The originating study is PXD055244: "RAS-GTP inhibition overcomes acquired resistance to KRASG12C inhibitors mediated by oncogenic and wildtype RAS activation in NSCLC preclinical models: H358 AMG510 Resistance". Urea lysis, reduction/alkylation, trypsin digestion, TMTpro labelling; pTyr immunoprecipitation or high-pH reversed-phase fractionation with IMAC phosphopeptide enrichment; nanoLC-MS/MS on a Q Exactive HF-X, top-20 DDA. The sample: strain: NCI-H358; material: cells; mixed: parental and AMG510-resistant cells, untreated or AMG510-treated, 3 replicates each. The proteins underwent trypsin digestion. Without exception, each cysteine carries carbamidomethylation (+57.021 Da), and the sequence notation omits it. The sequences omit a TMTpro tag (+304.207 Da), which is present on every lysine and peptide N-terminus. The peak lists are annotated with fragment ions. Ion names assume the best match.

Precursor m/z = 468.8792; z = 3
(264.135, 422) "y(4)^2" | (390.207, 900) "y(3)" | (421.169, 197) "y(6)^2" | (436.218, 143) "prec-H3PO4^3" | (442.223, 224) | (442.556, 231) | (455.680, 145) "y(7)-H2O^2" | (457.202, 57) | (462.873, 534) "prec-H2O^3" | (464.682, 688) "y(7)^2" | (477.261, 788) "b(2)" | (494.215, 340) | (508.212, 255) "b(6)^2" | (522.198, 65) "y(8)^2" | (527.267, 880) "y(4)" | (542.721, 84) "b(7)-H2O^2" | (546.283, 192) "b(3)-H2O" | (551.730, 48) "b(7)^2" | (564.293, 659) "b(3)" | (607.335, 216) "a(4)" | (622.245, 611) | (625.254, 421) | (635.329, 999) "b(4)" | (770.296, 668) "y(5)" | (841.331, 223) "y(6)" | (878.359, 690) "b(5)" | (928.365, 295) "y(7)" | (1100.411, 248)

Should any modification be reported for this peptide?
Yes. To be listed: phosphorylation on Y5.

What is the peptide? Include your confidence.
- GDSAY[+79.9663]HSQR (0.99)

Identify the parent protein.
Receptor tyrosine-protein kinase erbB-3 (ERBB3, P21860), residues 1128 to 1136.

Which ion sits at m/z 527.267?
mz=527.267; ion=y(4); description=the last 4 residues (HSQR), charge 1+

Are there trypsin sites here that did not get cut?
No.

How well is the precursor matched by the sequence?
The calculated value is m/z 468.8791, and the resulting error is +0.2 ppm.